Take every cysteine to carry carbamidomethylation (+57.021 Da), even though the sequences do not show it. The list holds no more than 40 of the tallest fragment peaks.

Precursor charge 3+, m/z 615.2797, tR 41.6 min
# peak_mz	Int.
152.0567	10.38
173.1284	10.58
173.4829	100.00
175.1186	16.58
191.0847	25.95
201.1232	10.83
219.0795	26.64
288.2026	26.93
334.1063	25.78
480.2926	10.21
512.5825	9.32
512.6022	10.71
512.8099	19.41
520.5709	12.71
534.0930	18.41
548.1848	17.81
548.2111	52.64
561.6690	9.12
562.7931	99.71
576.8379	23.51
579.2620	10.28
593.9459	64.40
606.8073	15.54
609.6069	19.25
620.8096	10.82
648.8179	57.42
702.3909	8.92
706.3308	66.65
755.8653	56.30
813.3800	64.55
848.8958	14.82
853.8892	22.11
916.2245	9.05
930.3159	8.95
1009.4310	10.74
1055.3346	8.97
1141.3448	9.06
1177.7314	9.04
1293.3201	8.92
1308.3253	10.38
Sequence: M[Oxidation]ADVDGN[Deamidated]GHIDREELR - very strong
PTMs: oxidation on M1 and deamidation on N7 | Precursor error: +0.3 ppm | Matched intensity: 56% | Backbone bonds with an ion: 9 of 15 | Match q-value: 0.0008 | Protein: Calmodulin (CHLRE_03g202950v5, A0A2K3DZB3) | Location: 60-75 | Taxon: Chlamydomonas reinhardtii | Order not fixed by the main ion series: G6-N7, G8-D11, R12-E14
Peak labels: y(1) (175.1186); y(2) (288.2026); y(5) (702.3909); y(9)²⁺ (562.7931); y(11)²⁺ (648.8179); y(12)²⁺ (706.3308); y(13)²⁺ (755.8653); y(14)²⁺ (813.3800); y(15)²⁺ (848.8958); b(2) (219.0795); b(3) (334.1063); a(2) (191.0847); precursor-CH4SO³⁺ (593.9459); precursor-NH3³⁺ (609.6069)

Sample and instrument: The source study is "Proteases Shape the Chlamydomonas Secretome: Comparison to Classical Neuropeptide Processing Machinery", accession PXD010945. organism=Chlamydomonas reinhardtii. Recorded for this sample: material: soluble secretome of mating gametes; extract: SDS-PAGE gel slice, tryptic digest. Enzyme used for proteolysis: trypsin. These are HCD spectra acquired on Orbitrap Fusion.